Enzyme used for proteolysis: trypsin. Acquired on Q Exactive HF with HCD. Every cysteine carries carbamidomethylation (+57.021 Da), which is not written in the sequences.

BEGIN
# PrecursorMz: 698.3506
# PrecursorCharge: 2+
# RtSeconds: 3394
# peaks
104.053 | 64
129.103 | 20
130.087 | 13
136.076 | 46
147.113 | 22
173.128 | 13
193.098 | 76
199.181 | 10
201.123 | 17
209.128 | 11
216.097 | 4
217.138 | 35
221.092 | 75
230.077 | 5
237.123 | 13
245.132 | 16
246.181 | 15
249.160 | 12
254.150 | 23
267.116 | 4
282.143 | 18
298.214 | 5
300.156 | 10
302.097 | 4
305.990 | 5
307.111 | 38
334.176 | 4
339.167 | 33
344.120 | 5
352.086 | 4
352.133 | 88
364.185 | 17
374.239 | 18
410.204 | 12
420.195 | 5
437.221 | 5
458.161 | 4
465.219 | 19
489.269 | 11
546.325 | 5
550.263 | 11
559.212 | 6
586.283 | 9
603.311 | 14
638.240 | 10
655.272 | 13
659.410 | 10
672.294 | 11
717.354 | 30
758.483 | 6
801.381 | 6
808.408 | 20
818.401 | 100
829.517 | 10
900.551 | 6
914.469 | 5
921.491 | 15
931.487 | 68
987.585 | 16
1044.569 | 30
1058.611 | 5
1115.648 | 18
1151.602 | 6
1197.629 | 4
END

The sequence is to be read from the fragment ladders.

Precursor record: m/z 698.3506 | charge 2+ | neutral mass 1394.687 Da.

y series (read from the C-terminus; start 19.018, water plus a proton):
y1 147.113: +128.095 = K
y3 374.239: +227.126 = possibly A + R, or L/I + N, or Q + V (order not shown)
y4 489.269: +115.030 = D
y5 603.311: +114.042 = N
y6 717.354: +114.043 = N
y7 818.401: +101.047 = T
y8 931.487: +113.086 = L/I
y9 1044.569: +113.082 = L/I
From the last y ion to the whole peptide (MH+): 351.12 = unidentified residues

Take a proton (1.007) as the start and read the b series from the N-terminus:
b2 221.092: +220.085 = possibly G + Y (order not shown)
b3 352.133: +131.041 = M
b4 465.219: +113.086 = L/I

Partial sequence: (220.085 Da)MLLTNND(227.126 Da)K. Mass does not tell L from I, so L stands for either.

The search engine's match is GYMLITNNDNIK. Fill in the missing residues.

220.085: GY, 220.085 by calculation
227.126: NI, 227.127 by calculation
Peptide mass: 1394.686 Da (calculated).

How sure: secure
Ions assigned:
104.05 → imm. M
129.10 → y1-H2O
130.09 → y1-NH3
136.08 → imm. Y
147.11 → y1
193.10 → a2
216.10 → internal TN
217.14 → internal ML-CO
221.09 → b2
230.08 → internal ND
245.13 → internal ML
344.12 → internal NND
352.13 → b3
374.24 → y3
437.22 → a4
458.16 → internal NNDN
465.22 → b4
489.27 → y4
586.28 → y5-NH3
603.31 → y5
717.35 → y6
801.38 → y7-NH3
818.40 → y7
931.49 → y8
1044.57 → y9